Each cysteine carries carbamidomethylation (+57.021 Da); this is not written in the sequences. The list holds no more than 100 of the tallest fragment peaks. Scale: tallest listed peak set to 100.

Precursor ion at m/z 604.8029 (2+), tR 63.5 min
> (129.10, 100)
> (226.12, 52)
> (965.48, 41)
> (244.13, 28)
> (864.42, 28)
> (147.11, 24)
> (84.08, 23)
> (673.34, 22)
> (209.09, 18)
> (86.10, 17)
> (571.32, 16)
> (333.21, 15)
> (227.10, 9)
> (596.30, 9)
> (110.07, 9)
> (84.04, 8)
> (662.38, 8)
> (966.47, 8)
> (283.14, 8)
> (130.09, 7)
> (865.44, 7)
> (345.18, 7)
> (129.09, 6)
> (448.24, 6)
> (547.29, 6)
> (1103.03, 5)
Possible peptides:
1. DKTSDTLDSVK - 99%
Modifications: none
Molecular formula: C49H85N13O22
Share of listed intensity explained: 76%
Bonds covered: 7 of 10
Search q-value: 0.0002
From protein: Plant Late Embryo Abundant (LEA) related (lea-1, H2FLL1)
Location: 877-887
Precursor neutral mass: 1207.591 Da
Order taken from the database: S4-D5, T6-L7, S9-V10
Fragment annotation: 147.11 = y1; 333.21 = y3; 448.24 = y4; 662.38 = y6; 864.42 = y8; 965.48 = y9; 547.29 = y10²⁺; 244.13 = b2; 345.18 = b3; 129.10 = y1-H2O; 130.09 = y1-NH3; 226.12 = b2-H2O; 227.10 = b2-NH3; 84.08 = immonium K-NH3; 86.10 = immonium L/I

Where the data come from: The sample was prepared from Caenorhabditis elegans. Experimental condition: material: whole animals, neuronal proteins labelled by TurboID; genotype: pan-neuronal pkc-1(A160E) gain of function; pan-neuronal TurboID; time: young adult; extract: streptavidin-enriched proteins, total peptides. Proteins were subjected to digestion with trypsin. The instrument in this experiment was Q Exactive HF; ions were fragmented by HCD.